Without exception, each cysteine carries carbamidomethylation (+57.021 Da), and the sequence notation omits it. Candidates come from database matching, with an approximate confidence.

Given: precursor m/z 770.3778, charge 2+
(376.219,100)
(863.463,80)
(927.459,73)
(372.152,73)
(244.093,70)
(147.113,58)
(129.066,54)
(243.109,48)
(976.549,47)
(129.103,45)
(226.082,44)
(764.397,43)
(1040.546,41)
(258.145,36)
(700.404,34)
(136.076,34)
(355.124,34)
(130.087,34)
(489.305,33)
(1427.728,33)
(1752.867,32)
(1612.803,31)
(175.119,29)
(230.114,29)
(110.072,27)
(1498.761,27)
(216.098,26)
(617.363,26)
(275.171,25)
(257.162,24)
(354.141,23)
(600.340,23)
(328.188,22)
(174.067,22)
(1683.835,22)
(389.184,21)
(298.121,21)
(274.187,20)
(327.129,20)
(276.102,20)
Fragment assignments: y3 (376.219) | y7-CH4SO (863.463) | y7 (927.459) | b4 (372.152) | int. NE (244.093) | y1 (147.113) | b2 (129.066) | b3 (243.109) | y8-CH4SO (976.549) | y1-H2O (129.103) | b3-NH3 (226.082) | y6 (764.397) | y8 (1040.546) | y2-NH3 (258.145) | y6-CH4SO (700.404) | Y immonium (136.076) | b4-NH3 (355.124) | y1-NH3 (130.087) | y4 (489.305) | int. TQ (230.114) | int. NE-CO (216.098) | y5 (617.363) | y2 (275.171) | y2-H2O (257.162) | b4-H2O (354.141) | y5-NH3 (600.340) | int. M[Oxidation]QL (389.184) | int. M[Oxidation]Q (276.102)
Call: GANEQLYM[Oxidation]QLTQK [99%]
Modified residues: oxidation on M8
Formula: C65H106N18O23S
Calculated mass: 1538.7399 Da
Precursor error: +0.7 ppm
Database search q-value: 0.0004
Measured neutral mass: 1538.741 Da

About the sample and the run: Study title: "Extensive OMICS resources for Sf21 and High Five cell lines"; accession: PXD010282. Species listed for the study: Spodoptera frugiperda and Trichoplusia ni. Sample conditions: strain: Sf21; material: cells; extract: tryptic peptides, high pH reversed-phase prefractionated; method: MaxQuant Andromeda peak list, HCD FTMS. The digest was prepared with trypsin. The peak lists were processed by MaxQuant, which moves fragments of known charge to their 1+ m/z.